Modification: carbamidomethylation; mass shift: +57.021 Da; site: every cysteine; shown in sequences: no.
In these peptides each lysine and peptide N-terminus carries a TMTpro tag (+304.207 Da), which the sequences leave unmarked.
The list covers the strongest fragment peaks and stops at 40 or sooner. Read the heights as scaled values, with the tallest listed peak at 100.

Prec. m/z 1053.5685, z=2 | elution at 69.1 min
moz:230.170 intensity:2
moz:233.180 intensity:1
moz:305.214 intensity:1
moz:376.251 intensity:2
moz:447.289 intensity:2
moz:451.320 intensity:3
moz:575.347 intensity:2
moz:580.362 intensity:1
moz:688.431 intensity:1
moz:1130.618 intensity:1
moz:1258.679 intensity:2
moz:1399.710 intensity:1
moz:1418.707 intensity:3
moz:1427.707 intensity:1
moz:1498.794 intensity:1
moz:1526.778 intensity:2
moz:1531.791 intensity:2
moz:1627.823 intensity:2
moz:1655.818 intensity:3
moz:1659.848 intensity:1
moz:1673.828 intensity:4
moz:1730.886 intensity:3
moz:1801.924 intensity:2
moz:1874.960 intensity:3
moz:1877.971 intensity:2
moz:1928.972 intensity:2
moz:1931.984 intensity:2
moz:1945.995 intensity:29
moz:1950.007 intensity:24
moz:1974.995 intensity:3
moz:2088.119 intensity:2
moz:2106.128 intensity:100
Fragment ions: no assignments
Proposed sequence: no peptide assigned

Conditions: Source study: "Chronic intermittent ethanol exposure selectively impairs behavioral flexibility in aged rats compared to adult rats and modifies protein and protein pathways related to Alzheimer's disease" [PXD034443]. Taxon: Rattus norvegicus. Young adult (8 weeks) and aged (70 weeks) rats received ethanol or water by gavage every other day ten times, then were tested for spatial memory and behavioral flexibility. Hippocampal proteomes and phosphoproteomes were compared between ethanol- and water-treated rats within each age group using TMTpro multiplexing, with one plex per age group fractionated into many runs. Sample conditions: material: hippocampus; time: aged (70 weeks old at start); tmt mix: ethanol gavage and water gavage rats; fraction: 6. Digested with trypsin. Mass spectrometer: Q Exactive HF.